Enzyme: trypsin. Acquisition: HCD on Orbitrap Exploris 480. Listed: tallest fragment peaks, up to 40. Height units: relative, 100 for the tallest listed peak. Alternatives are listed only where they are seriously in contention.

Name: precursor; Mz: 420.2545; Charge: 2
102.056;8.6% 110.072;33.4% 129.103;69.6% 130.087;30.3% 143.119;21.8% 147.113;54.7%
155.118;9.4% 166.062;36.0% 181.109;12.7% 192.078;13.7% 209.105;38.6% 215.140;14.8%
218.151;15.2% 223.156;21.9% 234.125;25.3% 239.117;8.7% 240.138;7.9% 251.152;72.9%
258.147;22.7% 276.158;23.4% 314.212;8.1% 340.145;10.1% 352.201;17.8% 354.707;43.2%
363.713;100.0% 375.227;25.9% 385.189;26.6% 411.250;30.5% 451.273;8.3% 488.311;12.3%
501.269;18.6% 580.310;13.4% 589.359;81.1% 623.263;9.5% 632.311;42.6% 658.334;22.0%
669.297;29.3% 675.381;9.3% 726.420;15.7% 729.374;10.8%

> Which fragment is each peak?
147.113 = y1+ +K; 276.158 = y2+ +E; 375.227 = y3+ +V; 488.311 = y4+ +I; 589.359 = y5+ +T; 726.420 = y6+ +H; 363.713 = y6++; 251.152 = b2+ +LH; 352.201 = b3+ +T; 129.103 = y1-H2O+; 130.087 = y1-NH3+; 258.147 = y2-H2O+; 354.707 = y6-H2O++; 675.381 = b6-H2O+; 223.156 = a2+; 411.250 = prec-H2O++; 215.140 = internal TI; 239.117 = internal HT; 314.212 = internal TIV; 451.273 = internal HTIV; 102.056 = immonium E; 110.072 = immonium H

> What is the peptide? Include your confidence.
LHTIVEK
Assignment confidence: 0.99

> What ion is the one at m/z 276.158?
m/z 276.158 is y2+: the last 2 residues (EK), charge 1+.